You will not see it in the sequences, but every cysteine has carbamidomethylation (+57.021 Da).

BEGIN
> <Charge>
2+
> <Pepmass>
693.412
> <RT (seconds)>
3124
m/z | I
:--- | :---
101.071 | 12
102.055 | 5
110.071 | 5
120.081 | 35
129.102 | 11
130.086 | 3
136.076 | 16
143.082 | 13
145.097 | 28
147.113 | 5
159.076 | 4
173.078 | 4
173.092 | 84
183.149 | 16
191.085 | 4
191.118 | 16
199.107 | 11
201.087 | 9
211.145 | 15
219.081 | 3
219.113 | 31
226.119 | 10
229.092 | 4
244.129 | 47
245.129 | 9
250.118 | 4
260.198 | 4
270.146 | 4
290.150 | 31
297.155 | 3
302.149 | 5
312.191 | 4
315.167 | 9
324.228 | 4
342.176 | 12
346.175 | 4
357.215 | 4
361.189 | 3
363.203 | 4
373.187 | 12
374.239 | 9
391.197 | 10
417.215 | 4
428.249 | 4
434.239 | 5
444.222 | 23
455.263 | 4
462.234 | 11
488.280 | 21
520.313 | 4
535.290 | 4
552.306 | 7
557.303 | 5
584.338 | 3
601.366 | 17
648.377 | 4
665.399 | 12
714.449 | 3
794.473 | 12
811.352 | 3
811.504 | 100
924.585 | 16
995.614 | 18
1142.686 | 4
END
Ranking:
  TAAFALPIINNLK [0.99]
Mods: none | Chemical formula: C65H108N16O17 | Theoretical neutral mass: 1384.8078 Da | Cleavages seen: 11 of 12 | Species: Helicobacter pylori
Peak identities: 811.50 -> y7, 173.09 -> b2, 244.13 -> b3, 120.08 -> imm(F), 219.11 -> internal AF, 290.15 -> internal AAF, 145.10 -> a2, 444.22 -> b5-H2O, 488.28 -> y4, 995.61 -> y9, 601.37 -> y5, 191.12 -> internal AF-CO, 924.59 -> y8, 183.15 -> internal LP-CO, 211.15 -> internal LP, 143.08 -> internal AA, 665.40 -> internal PIINNL, 342.18 -> internal INN, 794.47 -> y7-NH3, 373.19 -> b4-H2O, 129.10 -> y1-H2O, 462.23 -> b5, 226.12 -> b3-H2O, 391.20 -> b4, 374.24 -> y3, 147.11 -> y1, 557.30 -> b6-H2O, 434.24 -> a5, 229.09 -> internal NN, 455.26 -> internal IINN, 357.22 -> y3-NH3, 260.20 -> y2, 363.20 -> a4, 324.23 -> internal LPI, 1142.69 -> y10, 714.45 -> y6, 584.34 -> y5-NH3, 361.19 -> internal AAFA, 130.09 -> y1-NH3

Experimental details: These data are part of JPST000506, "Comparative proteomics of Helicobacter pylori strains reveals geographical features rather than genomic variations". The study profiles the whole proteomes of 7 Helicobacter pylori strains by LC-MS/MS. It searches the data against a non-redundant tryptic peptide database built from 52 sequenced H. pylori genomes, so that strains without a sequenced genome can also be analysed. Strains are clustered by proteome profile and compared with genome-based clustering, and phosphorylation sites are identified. Experimental condition: organism: Helicobacter pylori. Enzymatic digestion was performed using trypsin.